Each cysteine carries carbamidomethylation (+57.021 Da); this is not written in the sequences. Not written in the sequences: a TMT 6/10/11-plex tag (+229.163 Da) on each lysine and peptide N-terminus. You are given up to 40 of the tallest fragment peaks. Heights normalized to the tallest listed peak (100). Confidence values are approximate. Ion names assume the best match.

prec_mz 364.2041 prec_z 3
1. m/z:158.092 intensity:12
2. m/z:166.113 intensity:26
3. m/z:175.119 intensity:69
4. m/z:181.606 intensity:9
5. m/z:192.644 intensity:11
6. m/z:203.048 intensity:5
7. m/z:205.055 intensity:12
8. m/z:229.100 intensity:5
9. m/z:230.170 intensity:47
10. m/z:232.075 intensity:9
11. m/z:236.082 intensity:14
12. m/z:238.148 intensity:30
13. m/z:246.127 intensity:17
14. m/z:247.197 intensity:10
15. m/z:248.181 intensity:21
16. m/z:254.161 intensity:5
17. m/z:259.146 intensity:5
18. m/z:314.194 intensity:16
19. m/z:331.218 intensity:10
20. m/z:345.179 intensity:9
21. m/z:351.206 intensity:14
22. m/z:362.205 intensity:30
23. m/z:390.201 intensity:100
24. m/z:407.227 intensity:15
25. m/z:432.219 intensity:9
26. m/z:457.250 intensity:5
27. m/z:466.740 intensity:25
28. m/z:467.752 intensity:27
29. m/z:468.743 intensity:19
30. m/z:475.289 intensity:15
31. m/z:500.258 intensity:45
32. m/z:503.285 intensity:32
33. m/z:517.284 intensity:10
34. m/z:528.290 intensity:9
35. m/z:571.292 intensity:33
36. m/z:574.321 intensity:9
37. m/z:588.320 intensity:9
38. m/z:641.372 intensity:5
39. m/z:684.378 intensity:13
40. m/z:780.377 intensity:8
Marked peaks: y1 +R 175.119; y2 +R 331.218; y2^2+ 166.113; y4 +GE 517.284; y4^2+ 259.146; y5 +A 588.320; y6^2+ +I 351.206; b1 +C 390.201; b2 +I 503.285; b3 +A 574.321; y1-NH3 158.092; y2-NH3 314.194; y4-NH3 500.258; y5-NH3 571.292; y6-NH3 684.378; a1 362.205; a2 475.289; whole tag 230.170
Proposed peptide: CIAGERR [secure]
Formula: C41[13C]4H80N15[15N]O13S; Theoretical neutral mass: 1089.5916 Da; Precursor mass error: -1.0 ppm; Explained intensity: 64%; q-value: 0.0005; Peptide ends: one end was not made by the enzyme; Residues the ladder does not order: G4-E5

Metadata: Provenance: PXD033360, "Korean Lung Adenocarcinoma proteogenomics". Sample source (organism): Homo sapiens. The sample: material: lung tissue; clinical group: never-smoker lung adenocarcinoma without EGFR or ALK alteration; extract: tryptic peptides, high-pH reversed-phase fraction, global proteome; fraction: 9. The digestion used trypsin. The fragmentation method was HCD, and the measurements were made on Q Exactive.